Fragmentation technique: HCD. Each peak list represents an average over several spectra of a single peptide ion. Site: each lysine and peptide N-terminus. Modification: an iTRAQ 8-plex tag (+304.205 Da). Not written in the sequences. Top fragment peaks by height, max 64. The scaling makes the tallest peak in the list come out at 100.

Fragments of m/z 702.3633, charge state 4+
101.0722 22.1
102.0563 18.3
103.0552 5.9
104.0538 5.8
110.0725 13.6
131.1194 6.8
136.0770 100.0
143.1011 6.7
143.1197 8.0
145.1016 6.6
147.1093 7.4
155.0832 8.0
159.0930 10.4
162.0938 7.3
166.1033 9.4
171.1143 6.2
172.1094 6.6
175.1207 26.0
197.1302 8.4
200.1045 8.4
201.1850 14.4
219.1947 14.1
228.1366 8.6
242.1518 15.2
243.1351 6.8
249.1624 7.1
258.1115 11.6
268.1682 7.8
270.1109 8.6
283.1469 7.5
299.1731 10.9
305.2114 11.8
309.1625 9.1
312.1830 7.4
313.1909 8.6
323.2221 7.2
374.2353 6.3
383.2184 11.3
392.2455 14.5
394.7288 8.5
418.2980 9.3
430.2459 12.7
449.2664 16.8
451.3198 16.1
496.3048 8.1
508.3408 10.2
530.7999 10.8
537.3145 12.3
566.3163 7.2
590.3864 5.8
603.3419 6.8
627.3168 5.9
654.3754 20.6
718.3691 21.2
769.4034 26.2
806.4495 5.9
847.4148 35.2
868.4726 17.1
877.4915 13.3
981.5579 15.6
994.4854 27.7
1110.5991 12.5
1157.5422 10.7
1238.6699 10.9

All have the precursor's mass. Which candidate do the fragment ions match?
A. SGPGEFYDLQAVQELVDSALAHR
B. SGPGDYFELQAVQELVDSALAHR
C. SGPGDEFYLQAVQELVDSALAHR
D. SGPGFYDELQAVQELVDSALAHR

C, sequence SGPGDEFYLQAVQELVDSALAHR.

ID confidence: very high, 99%
Identified fragments: [(175.12, "y1+ +R"), (312.18, "y2+ +H"), (383.22, "y3+ +A"), (496.30, "y4+ +L"), (166.10, "y4+++"), (654.38, "y6+ +SA"), (769.40, "y7+ +D"), (868.47, "y8+ +V"), (981.56, "y9+ +L"), (1110.60, "y10+ +E"), (1238.67, "y11+ +Q"), (392.25, "b1+ +S"), (449.27, "b2+ +G"), (603.34, "b4+ +PG"), (718.37, "b5+ +D"), (847.41, "b6+ +E"), (994.49, "b7+ +F"), (1157.54, "b8+ +Y"), (143.12, "internal AV-CO"), (155.08, "internal GP"), (171.11, "internal AV"), (172.11, "internal QA-CO"), (200.10, "internal QA"), (228.14, "internal VQ"), (242.15, "internal LQ"), (243.14, "internal EL"), (258.11, "internal QE"), (270.11, "internal PGD"), (299.17, "internal QAV"), (313.19, "internal LQA"), (101.07, "imm. Q"), (102.06, "imm. E"), (110.07, "imm. H"), (136.08, "imm. Y"), (305.21, "whole tag")]